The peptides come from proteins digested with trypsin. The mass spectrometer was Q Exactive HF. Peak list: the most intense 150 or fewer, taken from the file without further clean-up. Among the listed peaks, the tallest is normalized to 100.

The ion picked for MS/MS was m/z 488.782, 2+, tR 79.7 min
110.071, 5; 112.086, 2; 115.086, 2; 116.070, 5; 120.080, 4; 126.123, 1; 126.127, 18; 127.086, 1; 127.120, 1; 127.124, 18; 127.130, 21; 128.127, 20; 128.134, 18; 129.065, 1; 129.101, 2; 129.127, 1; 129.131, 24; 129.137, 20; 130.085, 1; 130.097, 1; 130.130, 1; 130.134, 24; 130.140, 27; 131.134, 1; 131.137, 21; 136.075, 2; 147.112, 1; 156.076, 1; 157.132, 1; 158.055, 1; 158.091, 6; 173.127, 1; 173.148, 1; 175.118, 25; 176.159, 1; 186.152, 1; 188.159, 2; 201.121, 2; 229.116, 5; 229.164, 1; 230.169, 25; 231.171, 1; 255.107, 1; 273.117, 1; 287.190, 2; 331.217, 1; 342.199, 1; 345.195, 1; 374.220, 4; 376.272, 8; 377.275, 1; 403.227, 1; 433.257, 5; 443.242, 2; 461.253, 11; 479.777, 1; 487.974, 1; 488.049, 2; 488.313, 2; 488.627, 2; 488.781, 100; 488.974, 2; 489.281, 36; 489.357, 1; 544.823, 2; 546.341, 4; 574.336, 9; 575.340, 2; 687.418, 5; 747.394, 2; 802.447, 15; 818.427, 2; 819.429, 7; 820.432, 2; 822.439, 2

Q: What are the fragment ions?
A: 175.118 = y1 +R, 403.227 = y3 +LD, 287.190 = b1 +(tmt)-G, 374.220 = b2 +S, 461.253 = b3 +S, 574.336 = b4 +I, 687.418 = b5 +L, 802.447 = b6 +D, 158.091 = y1-17, 273.117 = y2-17, 443.242 = b3-18, 433.257 = a3, 546.341 = a4, 479.777 = precursor-18^2+, 488.781 = precursor^2+, 173.127 = int SI-28, 201.121 = int SI, 229.116 = int LD, 342.199 = int ILD, 112.086 = Imm-R-17, 230.169 = whole tag, 126.123 = reporter, 126.127 = reporter, 127.120 = reporter, 127.124 = reporter, 127.130 = reporter, 128.127 = reporter, 128.134 = reporter, 129.127 = reporter, 129.131 = reporter, 129.137 = reporter, 130.130 = reporter, 130.134 = reporter, 130.140 = reporter, 131.134 = reporter, 131.137 = reporter, 231.171 = whole tag 13C, 489.281 = precursor^2+ 13C, 575.340 = b4 13C

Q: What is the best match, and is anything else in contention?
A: (tmt)-GSSILDR - 90%

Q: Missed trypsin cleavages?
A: No site was missed.